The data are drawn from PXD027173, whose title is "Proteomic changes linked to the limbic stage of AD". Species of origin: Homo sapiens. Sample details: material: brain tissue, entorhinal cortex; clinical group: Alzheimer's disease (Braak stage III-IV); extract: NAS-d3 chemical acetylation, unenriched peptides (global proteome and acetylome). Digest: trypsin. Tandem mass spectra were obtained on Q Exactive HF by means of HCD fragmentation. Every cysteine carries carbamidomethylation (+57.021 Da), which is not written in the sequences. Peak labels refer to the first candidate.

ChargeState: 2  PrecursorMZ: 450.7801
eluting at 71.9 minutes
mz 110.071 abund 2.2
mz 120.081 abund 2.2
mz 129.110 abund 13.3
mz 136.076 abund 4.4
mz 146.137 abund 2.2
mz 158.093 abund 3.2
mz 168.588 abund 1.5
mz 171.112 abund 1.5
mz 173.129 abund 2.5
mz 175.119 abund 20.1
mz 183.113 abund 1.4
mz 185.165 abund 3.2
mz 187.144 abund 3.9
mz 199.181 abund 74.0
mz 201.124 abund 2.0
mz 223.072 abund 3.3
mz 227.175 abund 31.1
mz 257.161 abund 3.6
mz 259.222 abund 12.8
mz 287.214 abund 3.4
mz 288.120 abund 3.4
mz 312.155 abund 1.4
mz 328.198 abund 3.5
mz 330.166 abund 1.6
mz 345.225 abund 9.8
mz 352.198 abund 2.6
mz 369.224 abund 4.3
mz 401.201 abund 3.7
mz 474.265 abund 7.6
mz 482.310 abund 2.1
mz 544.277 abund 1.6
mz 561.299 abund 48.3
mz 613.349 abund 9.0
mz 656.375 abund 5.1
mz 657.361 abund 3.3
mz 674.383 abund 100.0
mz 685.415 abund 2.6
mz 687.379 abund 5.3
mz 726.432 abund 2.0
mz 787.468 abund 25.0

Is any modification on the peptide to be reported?
No, none.

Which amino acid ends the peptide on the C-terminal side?
Arginine, written R.

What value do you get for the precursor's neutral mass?
(m/z − 1.00728) × 2 = 899.546 Da.

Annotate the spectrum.
* 175.12 = y1
* 345.23 = y3
* 474.27 = y4
* 561.30 = y5
* 674.38 = y6
* 787.47 = y7
* 227.18 = b2
* 158.09 = y1-NH3
* 257.16 = y2-NH3
* 328.20 = y3-NH3
* 544.28 = y5-NH3
* 656.38 = y6-H2O
* 657.36 = y6-NH3
* 199.18 = a2
* 171.11 = int AV
* 173.13 = int LS-CO
* 183.11 = int LS-H2O
* 201.12 = int LS
* 288.12 = int SEA
* 312.16 = int LSE-H2O
* 330.17 = int LSE
* 401.20 = int LSEA

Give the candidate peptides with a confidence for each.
{"ILLSEAVR": "99%"}

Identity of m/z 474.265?
The peak at m/z 474.265 comes from y4, that is, the last 4 residues (EAVR), charge 1+.

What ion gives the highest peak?
At m/z 674.383 the ion is y6, which denotes the last 6 residues (LSEAVR), charge 1+.

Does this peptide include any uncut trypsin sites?
Zero.